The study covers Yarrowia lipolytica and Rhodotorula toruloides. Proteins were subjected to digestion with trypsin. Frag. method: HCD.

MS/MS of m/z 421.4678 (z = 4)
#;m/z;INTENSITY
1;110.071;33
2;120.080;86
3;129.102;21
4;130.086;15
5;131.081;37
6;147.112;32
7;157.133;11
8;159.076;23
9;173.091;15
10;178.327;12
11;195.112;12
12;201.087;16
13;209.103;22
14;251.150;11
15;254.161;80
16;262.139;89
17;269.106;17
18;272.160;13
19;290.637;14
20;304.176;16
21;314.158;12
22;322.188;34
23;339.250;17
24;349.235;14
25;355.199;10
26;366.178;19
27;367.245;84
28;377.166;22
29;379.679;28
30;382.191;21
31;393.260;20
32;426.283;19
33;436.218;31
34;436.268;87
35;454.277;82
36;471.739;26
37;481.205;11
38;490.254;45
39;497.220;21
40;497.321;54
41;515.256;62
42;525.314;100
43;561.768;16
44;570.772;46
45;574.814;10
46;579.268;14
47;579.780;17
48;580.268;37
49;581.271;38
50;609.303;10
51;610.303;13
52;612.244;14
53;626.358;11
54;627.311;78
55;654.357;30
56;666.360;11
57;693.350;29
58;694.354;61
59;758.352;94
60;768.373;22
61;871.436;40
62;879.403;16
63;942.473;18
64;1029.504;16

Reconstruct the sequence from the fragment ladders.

Given a precursor m/z of 421.4678 and a charge of 4+, the neutral mass equals 1681.842 Da.

y ladder as read from the C-terminus, with water plus a proton (19.018) as the base:
y1 147.112: +128.094 = K
y2 262.139: +115.027 = D
y3 377.166: +115.027 = D
y4 490.254: +113.088 = L/I
y5 627.311: +137.057 = H
y6 758.352: +131.041 = M
y7 871.436: +113.084 = L/I
y8 942.473: +71.037 = A
y9 1029.504: +87.031 = S
Final y -> MH+: 653.35 = a stretch that the mass alone does not identify

The b ladder begins at 1.007 (a proton) and is read from the N-terminus:
b2 254.161: +253.154 = maybe P + R; order not shown
b3 367.245: +113.084 = L/I
b4 454.277: +87.032 = S
b5 525.314: +71.037 = A
b6 654.357: +129.043 = E

Partial sequence: {253.154}LSAESALMHLDDK. Leu and Ile weigh the same, so both are written L.

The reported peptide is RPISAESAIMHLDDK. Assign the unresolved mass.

253.154: RP, 253.154 by calculation
The whole peptide comes to 1681.846 Da, against 1681.842 measured.

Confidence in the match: 99%
Ion assignments:
110.071  immonium H
129.102  y1-H2O
130.086  y1-NH3
131.081  SA-CO internal
147.112  y1
159.076  SA internal
173.091  AE-CO internal
201.087  AE internal
251.150  HL internal
254.161  b2
262.139  y2
269.106  MH internal
272.160  ISA internal
314.158  y5(2+)
339.250  a3
349.235  b3-H2O
366.178  HLD internal
367.245  b3
377.166  y3
379.679  y6(2+)
382.191  IMH internal
426.283  a4
436.218  y7(2+)
436.268  b4-H2O
454.277  b4
471.739  y8(2+)
481.205  HLDD internal
490.254  y4
497.220  MHLD internal
497.321  a5
515.256  y9(2+)
525.314  b5
570.772  y10-H2O(2+)
579.780  y10(2+)
609.303  y5-H2O
626.358  a6
627.311  y5
654.357  b6
758.352  y6
871.436  y7
942.473  y8
1029.504  y9